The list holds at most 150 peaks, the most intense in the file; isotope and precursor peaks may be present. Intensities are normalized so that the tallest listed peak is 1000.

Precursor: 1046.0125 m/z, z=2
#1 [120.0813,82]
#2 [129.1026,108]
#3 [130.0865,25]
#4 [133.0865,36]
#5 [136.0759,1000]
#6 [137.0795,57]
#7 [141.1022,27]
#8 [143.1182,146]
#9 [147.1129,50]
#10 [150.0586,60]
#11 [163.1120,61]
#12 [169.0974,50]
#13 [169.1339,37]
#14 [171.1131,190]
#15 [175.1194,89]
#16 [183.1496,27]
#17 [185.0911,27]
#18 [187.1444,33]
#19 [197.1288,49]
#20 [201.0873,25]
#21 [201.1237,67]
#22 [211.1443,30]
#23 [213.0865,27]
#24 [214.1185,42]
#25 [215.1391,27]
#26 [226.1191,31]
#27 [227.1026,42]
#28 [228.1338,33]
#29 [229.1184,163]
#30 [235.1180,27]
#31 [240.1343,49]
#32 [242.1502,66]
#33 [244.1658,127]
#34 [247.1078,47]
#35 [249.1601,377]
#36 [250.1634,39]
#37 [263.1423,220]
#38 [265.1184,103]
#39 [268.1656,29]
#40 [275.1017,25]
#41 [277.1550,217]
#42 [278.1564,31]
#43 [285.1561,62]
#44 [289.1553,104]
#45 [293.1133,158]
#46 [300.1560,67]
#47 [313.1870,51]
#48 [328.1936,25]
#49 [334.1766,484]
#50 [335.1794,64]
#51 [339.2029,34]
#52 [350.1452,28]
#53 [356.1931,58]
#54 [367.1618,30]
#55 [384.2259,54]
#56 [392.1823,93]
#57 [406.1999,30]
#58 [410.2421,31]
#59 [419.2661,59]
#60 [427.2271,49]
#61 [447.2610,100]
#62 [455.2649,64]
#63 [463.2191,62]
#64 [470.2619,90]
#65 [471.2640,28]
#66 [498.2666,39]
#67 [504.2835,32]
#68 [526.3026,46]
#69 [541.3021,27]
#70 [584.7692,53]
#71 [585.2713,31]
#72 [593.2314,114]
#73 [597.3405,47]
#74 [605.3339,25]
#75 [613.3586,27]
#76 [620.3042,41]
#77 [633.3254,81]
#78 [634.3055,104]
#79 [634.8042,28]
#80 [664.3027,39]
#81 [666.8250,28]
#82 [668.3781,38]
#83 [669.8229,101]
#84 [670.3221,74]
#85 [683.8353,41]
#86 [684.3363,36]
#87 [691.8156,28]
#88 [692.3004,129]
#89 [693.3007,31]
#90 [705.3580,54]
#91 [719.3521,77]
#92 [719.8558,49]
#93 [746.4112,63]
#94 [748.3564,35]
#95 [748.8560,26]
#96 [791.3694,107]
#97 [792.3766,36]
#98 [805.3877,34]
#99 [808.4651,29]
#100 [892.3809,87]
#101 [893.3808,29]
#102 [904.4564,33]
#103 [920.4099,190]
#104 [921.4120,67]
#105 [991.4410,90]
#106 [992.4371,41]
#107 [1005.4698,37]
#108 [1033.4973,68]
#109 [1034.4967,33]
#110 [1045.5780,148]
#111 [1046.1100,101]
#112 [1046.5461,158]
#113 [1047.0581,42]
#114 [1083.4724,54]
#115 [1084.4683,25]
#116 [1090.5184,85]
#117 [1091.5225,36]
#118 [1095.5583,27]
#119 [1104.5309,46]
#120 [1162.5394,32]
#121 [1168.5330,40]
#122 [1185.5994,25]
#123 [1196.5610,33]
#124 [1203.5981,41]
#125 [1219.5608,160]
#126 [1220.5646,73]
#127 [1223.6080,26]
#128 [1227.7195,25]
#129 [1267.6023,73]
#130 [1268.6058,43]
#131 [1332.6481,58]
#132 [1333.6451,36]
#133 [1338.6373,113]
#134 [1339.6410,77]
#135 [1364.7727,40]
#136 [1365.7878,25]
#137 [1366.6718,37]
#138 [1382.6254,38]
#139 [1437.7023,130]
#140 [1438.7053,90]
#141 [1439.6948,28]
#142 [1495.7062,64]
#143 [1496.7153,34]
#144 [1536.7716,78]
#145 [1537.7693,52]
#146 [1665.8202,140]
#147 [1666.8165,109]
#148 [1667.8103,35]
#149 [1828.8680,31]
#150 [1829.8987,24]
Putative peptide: AVYLGELPHDQDVVEYIM (high)
Elemental formula: C95H143N21O30S
Mass error: +3.5 ppm
Matched intensity: 41%
Bond coverage: 14 of 17
From protein: UDP-glucose:glycoprotein glucosyltransferase 1 (UGGT1, Q9NYU2)
Location: 669-686
Neutral mass: 2090.010 Da
Order not shown by the fragments: A1-V2, P8-D10
Assigned peaks: 136.0759 [imm(Y)], 137.0795 [imm(Y) 13C], 143.1182 [a_2], 150.0586 [y_1], 171.1131 [b_2], 263.1423 [y_2], 300.1560 [internal LGE], 334.1766 [b_3], 335.1794 [b_3 13C], 350.1452 [internal PHD], 392.1823 [internal VEY], 406.1999 [internal EYI], 419.2661 [a_4], 447.2610 [b_4], 463.2191 [internal YLGE], 504.2835 [b_5], 593.2314 [internal PHDQD], 605.3339 [a_6], 633.3254 [b_6], 664.3027 [y_11-H2O 2+], 669.8229 [b_12 2+], 670.3221 [b_12 2+ 13C], 692.3004 [internal PHDQDV], 693.3007 [internal PHDQDV 13C], 719.3521 [b_13 2+], 719.8558 [b_13 2+ 13C], 746.4112 [b_7], 1095.5583 [b_10], 1223.6080 [b_11], 1338.6373 [b_12], 1339.6410 [b_12 13C], 1437.7023 [b_13], 1438.7053 [b_13 13C], 1536.7716 [b_14], 1537.7693 [b_14 13C], 1665.8202 [b_15], 1666.8165 [b_15 13C], 1667.8103 [b_15 13C2], 1828.8680 [b_16]

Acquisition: The sample derives from Homo sapiens. Conditions of this sample: strain: Panc-1; material: pancreatic ductal adenocarcinoma cells; treatment: pull-down with bait Flag-PAI-1; extract: anti-Flag immunoprecipitate. Protein cleavage by trypsin. MS2 spectra: HCD, acquired on Q Exactive Plus.